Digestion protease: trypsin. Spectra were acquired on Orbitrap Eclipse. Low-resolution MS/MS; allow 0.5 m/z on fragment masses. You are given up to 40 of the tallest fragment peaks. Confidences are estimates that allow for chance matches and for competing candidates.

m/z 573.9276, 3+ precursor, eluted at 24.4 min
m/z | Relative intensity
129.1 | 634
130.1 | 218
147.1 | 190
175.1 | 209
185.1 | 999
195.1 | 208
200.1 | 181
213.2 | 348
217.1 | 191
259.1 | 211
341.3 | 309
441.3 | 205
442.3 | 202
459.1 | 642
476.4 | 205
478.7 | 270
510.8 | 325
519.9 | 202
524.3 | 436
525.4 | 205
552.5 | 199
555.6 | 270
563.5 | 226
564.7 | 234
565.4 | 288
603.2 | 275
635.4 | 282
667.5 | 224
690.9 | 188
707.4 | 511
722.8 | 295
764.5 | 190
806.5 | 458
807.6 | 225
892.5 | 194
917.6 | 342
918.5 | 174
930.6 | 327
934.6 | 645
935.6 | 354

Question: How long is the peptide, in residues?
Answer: 14 residues in total.

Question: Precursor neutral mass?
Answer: First m/z − 1.00728, then × 3: 1718.761 Da.

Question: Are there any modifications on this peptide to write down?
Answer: Yes (cyclisation to pyroglutamate on the N-terminus, oxidation on M2 and oxidation on M11).

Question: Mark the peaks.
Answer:
* 510.8 = y8²⁺
* 341.3 = y8³⁺ or y3-H2O
* 635.4 = y5
* 603.2 = y10²⁺
* 478.7 = b8²⁺
* 667.5 = y11²⁺
* 259.1 = b2
* 175.1 = y1
* 892.5 = y7
* 764.5 = y6 or b13-H2O²⁺

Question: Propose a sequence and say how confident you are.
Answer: [Gln->pyro-Glu]-QM[Oxidation]QEALKQEEM[Oxidation]SPR (0.99)

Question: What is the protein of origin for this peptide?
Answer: GAP45 (TGME49_223940, S8GEQ1), residues 142 to 155.

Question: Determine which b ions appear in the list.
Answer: b2 and b8.